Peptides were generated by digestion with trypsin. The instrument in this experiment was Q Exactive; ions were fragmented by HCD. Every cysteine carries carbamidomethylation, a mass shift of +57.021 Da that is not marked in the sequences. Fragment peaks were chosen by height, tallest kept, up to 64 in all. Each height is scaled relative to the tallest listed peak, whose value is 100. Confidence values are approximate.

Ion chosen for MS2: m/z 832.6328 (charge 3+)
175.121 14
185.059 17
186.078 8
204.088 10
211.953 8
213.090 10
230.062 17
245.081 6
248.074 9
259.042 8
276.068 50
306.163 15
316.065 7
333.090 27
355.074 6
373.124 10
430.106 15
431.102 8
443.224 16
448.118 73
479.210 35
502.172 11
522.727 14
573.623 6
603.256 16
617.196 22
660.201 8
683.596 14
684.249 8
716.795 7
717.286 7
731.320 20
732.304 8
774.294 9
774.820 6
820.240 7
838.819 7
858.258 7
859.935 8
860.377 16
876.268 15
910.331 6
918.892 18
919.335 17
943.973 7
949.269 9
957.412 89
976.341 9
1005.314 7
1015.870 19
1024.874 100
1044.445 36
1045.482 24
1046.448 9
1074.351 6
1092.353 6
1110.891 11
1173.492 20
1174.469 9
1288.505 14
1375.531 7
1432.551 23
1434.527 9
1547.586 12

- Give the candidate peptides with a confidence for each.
  CDGDPDCEDGSDESPEQCHMR
Match confidence: 0.99

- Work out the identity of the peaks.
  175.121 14 y1
185.059 17 none
186.078 8 none
204.088 10 none
211.953 8 none
213.090 10 int DP
230.062 17 none
245.081 6 int ED
248.074 9 a2
259.042 8 none
276.068 50 b2
306.163 15 y2
316.065 7 none
333.090 27 b3
355.074 6 none
373.124 10 int PDC
430.106 15 b4-H2O
431.102 8 none
443.224 16 y3
448.118 73 b4
479.210 35 y7++
502.172 11 none
522.727 14 y8++
573.623 6 none
603.256 16 y4
617.196 22 int PDCED
660.201 8 b6
683.596 14 none
684.249 8 none
716.795 7 y12++
717.286 7 none
731.320 20 y5
732.304 8 none
774.294 9 y13++
774.820 6 none
820.240 7 b7
838.819 7 y14++
858.258 7 none
859.935 8 none
860.377 16 none
876.268 15 none
910.331 6 y15-NH3++
918.892 18 none
919.335 17 none
943.973 7 none
949.269 9 b8
957.412 89 y7
976.341 9 y16++
1005.314 7 none
1015.870 19 y17-H2O++
1024.874 100 y17++
1044.445 36 y8
1045.482 24 none
1046.448 9 none
1074.351 6 none
1092.353 6 none
1110.891 11 y19++
1173.492 20 y9
1174.469 9 none
1288.505 14 y10
1375.531 7 y11
1432.551 23 y12
1434.527 9 none
1547.586 12 y13

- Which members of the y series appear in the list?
  y1, y2, y3, y4, y5, y7, y8, y9, y10, y11, y12, y13, y14, y16, y17 and y19.